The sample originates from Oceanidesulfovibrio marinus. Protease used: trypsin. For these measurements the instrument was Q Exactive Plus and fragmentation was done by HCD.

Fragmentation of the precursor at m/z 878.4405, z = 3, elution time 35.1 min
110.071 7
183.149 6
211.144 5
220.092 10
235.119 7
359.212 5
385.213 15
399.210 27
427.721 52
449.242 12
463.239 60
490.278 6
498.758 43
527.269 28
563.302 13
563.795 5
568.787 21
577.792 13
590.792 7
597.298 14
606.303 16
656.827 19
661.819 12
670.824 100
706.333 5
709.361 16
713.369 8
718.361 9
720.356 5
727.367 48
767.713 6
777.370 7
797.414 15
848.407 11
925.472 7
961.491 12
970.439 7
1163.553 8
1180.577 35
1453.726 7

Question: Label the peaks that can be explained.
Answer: 110.07 -> imm(H) | 183.15 -> LP-CO internal | 211.14 -> LP internal | 220.09 -> y2 | 235.12 -> PH internal | 359.21 -> b1 | 399.21 -> b5(2+) | 427.72 -> b6(2+) | 463.24 -> b7(2+) | 490.28 -> PHAAI internal | 498.76 -> b8(2+) | 527.27 -> b9(2+) | 563.30 -> b3 | 568.79 -> b10-H2O(2+) | 577.79 -> b10(2+) | 590.79 -> y11(2+) | 597.30 -> b11-H2O(2+) | 606.30 -> b11(2+) | 661.82 -> b12-H2O(2+) | 670.82 -> b12(2+) | 706.33 -> PLTC(cam)PH internal | 709.36 -> y7 | 718.36 -> b13-H2O(2+) | 727.37 -> b13(2+) | 797.41 -> b5 | 925.47 -> b7 | 970.44 -> y9 | 1163.55 -> y11-NH3 | 1180.58 -> y11 | 1453.73 -> b13

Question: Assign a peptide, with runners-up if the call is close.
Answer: (tmt)-EFGPHGAAGTGELPLTC(cam)PHAAISN
Confidence: high, 99%
Alternative assignments: none in contention

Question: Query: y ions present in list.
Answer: y2, y7, y9 and y11.

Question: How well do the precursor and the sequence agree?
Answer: Calculated m/z: 878.4375; error: +3.4 ppm.

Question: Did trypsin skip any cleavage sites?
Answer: No site was missed.

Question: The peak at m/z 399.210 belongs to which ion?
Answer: The peak at m/z 399.210 is assigned to b5(2+), which represents the first 5 residues (EFGPH), charge 2+.